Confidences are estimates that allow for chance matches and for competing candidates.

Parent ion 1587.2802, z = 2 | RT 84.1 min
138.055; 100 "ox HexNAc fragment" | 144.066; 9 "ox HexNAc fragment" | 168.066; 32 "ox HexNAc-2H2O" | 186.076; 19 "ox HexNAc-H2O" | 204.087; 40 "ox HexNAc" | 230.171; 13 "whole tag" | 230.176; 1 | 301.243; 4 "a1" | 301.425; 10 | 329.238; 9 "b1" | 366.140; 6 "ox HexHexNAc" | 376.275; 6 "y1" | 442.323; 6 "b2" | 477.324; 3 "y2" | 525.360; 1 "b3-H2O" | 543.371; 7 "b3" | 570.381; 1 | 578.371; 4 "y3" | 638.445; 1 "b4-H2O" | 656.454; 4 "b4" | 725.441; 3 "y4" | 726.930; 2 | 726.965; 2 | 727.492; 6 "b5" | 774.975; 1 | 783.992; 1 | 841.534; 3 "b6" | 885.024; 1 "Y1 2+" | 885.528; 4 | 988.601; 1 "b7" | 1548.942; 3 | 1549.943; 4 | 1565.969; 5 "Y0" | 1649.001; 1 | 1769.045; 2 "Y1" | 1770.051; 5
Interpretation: [TMT6plex]-VLTLANFTTK[TMT6plex] with an N-glycan of about 1607 Da, composition not settled, taking the precursor as the M+1 isotope peak
Assignment confidence: fairly high, 90%
Observed mass: 3172.546 Da

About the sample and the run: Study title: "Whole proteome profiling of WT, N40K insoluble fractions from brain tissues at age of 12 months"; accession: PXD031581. Taxon: Mus musculus. Sample details: run type: fraction series; material: hippocampus; time: 12 months of age; extract: RIPA-insoluble fraction (8 M urea, 2% SDS); tmt mix: wild type and N40K transgenic; fraction: 34. Digestion protease: trypsin. Data were collected with HCD fragmentation on Q Exactive HF.